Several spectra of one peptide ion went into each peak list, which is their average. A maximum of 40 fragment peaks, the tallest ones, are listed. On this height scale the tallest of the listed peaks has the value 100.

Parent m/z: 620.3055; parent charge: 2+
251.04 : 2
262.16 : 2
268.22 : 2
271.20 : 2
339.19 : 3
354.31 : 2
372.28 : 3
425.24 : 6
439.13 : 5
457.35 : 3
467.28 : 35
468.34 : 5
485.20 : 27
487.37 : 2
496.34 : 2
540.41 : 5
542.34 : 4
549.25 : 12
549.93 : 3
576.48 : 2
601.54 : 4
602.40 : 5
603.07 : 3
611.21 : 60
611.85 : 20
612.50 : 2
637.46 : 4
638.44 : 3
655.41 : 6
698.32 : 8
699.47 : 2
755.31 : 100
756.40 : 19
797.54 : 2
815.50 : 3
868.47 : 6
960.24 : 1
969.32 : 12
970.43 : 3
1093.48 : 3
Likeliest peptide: AAQTIGIC[+57.0215]YDK
Estimated probability: 99%
Elemental formula: C53H86N14O18S
Monoisotopic mass: 1238.5965 Da
Order not shown by the fragments: none
What each peak is:
262.16  y2+
271.20  b3+
354.31  b4-H2O+
372.28  b4+
425.24  y3+
457.35  a5+
467.28  b5-H2O+
485.20  b5+
542.34  b6+
549.25  y9++
611.21  prec-H2O++
637.46  b7-H2O+
655.41  b7+
698.32  y5+
699.47  y5+ iso1
755.31  y6+
756.40  y6+ iso1
797.54  b8-H2O+
815.50  b8+
868.47  y7+
969.32  y8+
970.43  y8+ iso1
1093.48  b10+

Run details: Taxon: Plasmodium falciparum. The experiment used CID for fragmentation. Fragment m/z values are accurate only to about 0.5.